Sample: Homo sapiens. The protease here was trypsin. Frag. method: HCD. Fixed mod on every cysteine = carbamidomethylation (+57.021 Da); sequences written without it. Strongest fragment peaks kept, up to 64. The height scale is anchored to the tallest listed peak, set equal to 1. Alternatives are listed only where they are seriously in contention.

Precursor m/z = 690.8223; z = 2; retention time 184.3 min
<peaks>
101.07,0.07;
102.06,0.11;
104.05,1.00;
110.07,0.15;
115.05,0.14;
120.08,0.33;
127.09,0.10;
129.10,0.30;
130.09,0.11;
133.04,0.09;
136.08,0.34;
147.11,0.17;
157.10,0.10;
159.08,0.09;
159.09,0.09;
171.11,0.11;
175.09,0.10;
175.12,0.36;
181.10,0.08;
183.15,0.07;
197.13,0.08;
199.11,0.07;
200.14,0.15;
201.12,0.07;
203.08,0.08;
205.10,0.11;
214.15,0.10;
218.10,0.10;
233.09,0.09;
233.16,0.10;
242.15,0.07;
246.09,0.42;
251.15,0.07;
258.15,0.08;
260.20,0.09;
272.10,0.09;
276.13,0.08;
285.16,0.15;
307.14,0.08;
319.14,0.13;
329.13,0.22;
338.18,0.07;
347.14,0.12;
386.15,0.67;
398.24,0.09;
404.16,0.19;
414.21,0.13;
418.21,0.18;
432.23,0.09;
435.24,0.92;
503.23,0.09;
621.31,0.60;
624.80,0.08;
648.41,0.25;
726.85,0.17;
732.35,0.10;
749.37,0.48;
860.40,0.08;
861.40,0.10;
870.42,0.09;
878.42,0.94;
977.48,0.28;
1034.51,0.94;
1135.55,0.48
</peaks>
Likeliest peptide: (carb)-AMTGVEQWPYR
How sure: confident, 99%
Mods: carbamylation on the N-terminus
Calculated monoisotopic mass: 1379.6292 Da
Mass error: +0.6 ppm
Explained intensity: 74%
Protein match: T-complex protein 1 subunit gamma (CCT3, P49368)
Protein positions: 428-438
Organism: Homo sapiens
Neutral mass: 1379.630 Da
Peak assignments:
104.05 Imm-M
878.42 y(6)
1034.51 y(8)
435.24 y(3)
386.15 b(4)-H2O
621.31 y(4)
749.37 y(5)
1135.55 y(9)
246.09 b(2)
175.12 y(1)
136.08 Imm-Y
129.10 int GV-CO
977.48 y(7)
329.13 b(3)-H2O
404.16 b(4)
418.21 y(3)-NH3
115.05 b(1)
319.14 a(3)
347.14 b(3)
205.10 int MT-CO
102.06 Imm-E
732.35 y(5)-NH3
218.10 a(2)
157.10 int GV
159.09 Imm-W
503.23 b(5)
159.08 int TG
233.09 int MT
258.15 int TGV
624.80 y(10)-H2O++
860.40 y(6)-H2O
101.07 Imm-Q